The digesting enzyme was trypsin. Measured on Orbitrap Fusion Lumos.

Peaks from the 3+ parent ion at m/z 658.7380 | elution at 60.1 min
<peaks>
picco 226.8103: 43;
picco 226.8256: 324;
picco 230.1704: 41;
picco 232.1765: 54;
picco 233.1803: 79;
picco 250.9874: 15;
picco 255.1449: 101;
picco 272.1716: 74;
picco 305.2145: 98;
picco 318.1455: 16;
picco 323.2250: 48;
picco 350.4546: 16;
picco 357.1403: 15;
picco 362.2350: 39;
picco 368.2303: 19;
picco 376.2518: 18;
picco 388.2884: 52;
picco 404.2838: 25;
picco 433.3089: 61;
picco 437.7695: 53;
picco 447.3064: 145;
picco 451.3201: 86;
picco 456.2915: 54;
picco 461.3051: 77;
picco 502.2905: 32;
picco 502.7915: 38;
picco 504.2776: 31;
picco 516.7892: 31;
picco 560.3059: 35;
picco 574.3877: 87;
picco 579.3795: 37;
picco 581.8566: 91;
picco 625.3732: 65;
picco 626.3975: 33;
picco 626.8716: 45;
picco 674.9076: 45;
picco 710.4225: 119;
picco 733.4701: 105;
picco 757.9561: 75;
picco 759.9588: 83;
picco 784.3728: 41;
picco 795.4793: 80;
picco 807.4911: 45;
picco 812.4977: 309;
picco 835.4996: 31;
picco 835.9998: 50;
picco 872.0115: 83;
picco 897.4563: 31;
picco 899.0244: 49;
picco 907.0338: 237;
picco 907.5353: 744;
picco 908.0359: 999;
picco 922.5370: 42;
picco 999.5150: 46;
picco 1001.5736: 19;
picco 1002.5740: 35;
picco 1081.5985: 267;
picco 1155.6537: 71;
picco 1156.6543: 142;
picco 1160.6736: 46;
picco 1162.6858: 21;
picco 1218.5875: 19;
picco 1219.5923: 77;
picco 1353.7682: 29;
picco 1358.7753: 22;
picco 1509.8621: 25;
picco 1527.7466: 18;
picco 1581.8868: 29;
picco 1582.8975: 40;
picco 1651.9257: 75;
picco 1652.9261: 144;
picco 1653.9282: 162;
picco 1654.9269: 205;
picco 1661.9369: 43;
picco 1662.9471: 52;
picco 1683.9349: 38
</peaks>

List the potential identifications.
(+304.21)-GVK(+304.21)PGDSVAVALPR
Est. probability: 0.99

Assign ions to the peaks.
y2 at 272.1716, y4 at 456.2915, y6 at 626.3975, y8 at 812.4977, y11 at 1081.5985, b1 at 362.2350, b2 at 461.3051, b3(2+) at 447.3064, b6(2+) at 581.8566, b7(2+) at 625.3732, b8(2+) at 674.9076, b9(2+) at 710.4225, b10(2+) at 759.9588, b11(2+) at 795.4793, y2-NH3 at 255.1449, y3-NH3 at 368.2303, a2 at 433.3089, internal PGDS at 357.1403, cleaved tag at 305.2145

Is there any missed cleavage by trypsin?
No site was missed.

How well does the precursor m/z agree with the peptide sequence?
The m/z calculates to 658.7379, so the error is +0.1 ppm.

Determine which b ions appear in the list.
b1, b2, b3, b6, b7, b8, b9, b10 and b11.